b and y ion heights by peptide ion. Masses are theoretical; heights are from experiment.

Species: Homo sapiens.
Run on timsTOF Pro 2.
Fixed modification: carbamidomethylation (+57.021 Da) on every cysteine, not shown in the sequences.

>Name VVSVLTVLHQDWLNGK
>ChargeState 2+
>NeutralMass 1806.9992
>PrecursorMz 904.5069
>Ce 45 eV
m/z,intensità,assegnazione
286.176,43,b(3)
318.177,63,y(3)
385.245,45,b(4)
431.261,52,y(4)
498.329,16,b(5)
599.376,28,b(6)
617.341,42,y(5)
698.445,41,b(7)
732.367,29,y(6)
811.529,33,b(8)
860.426,44,y(7)
948.588,22,b(9)
997.485,68,y(8)
1076.646,29,b(10)
1110.569,42,y(9)
1191.673,37,b(11)
1209.637,43,y(10)
1310.685,100,y(11)
1377.753,32,b(12)
1423.769,63,y(12)
1490.837,25,b(13)
1522.838,13,y(13)
1604.880,25,b(14)
1609.870,40,y(14)
1661.901,16,b(15)

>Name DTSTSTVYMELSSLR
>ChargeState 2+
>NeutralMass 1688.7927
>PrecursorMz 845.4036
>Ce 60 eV
m/z,intensità,assegnazione
375.235,41,y(3)
462.267,28,y(4)
575.351,100,y(5)
593.241,41,b(6)
704.394,36,y(6)
835.434,52,y(7)
998.498,57,y(8)
1198.614,80,y(10)
1285.646,93,y(11)
1386.693,11,y(12)
1402.604,10,b(13)
1473.725,89,y(13)

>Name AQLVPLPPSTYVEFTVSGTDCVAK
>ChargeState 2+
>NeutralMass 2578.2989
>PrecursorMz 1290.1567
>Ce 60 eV
m/z,intensità,assegnazione
313.187,100,b(3)
412.255,99,b(4)
477.249,24,y(4)
509.308,44,b(5)
592.276,49,y(5)
622.392,57,b(6)
719.445,48,b(7)
750.345,50,y(7)
837.377,36,y(8)
903.530,27,b(9)
936.445,6,y(9)
1004.578,32,b(10)
1037.493,33,y(10)
1167.641,29,b(11)
1184.562,22,y(11)
1266.709,22,b(12)
1313.604,33,y(12)
1395.752,27,b(13)
1412.673,33,y(13)
1575.736,25,y(14)
1643.868,15,b(15)
1676.784,35,y(15)
1742.936,25,b(16)
1763.816,33,y(16)
1860.868,34,y(17)
1957.921,88,y(18)

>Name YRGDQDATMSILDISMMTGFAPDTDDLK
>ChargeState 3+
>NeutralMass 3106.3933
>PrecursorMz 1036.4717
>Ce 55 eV
m/z,intensità,assegnazione
375.224,29,y(3)
490.251,60,y(4)
563.235,64,b(10)^2
591.298,47,y(5)
676.319,56,b(12)^2
733.833,60,b(13)^2
735.306,40,b(6)
803.378,100,y(7)
874.415,44,y(8)
907.390,36,b(8)
1021.484,36,y(9)
1038.431,32,b(9)
1078.505,44,y(10)
1125.463,28,b(10)
1179.553,59,y(11)
1238.547,57,b(11)
1310.593,24,y(12)
1351.631,7,b(12)
1441.634,36,y(13)
1466.658,50,b(13)
1528.666,16,y(14)
1579.742,37,b(14)
1666.774,18,b(15)

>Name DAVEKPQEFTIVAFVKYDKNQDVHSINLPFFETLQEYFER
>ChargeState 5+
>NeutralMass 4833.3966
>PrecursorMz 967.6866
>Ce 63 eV
m/z,intensità,assegnazione
543.267,54,y(8)^2
614.293,62,y(4)
679.354,7,b(12)^2
681.322,88,y(10)^2
743.336,100,y(5)
768.389,51,b(7)
871.394,67,y(6)
897.431,49,b(8)
973.488,31,y(15)^2
984.479,40,y(7)
1017.004,78,y(16)^2
1044.500,37,b(9)
1085.526,54,y(8)
1085.534,16,y(17)^2
1145.547,37,b(10)
1214.569,37,y(9)
1258.631,40,b(11)
1361.637,46,y(10)
1428.737,7,b(13)
1501.767,37,b(26)^2
1508.706,27,y(11)
1558.788,31,b(27)^2
1605.758,24,y(12)
1674.874,22,b(15)

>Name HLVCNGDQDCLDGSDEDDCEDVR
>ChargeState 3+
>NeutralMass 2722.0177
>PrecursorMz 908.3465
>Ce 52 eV
m/z,intensità,assegnazione
274.187,75,y(2)
510.249,37,b(4)
518.257,70,y(4)
520.217,96,b(9)^2
678.288,83,y(5)
793.315,86,y(6)
796.341,57,b(7)
908.341,25,y(7)
908.349,95,b(16)^2
924.399,59,b(8)
1037.384,11,y(8)
1039.426,38,b(9)
1152.411,40,y(9)
1199.457,78,b(10)
1239.443,49,y(10)
1296.464,68,y(11)
1312.541,53,b(11)
1411.491,49,y(12)
1427.568,100,b(12)
1484.589,27,b(13)
1524.575,33,y(13)
1571.621,42,b(14)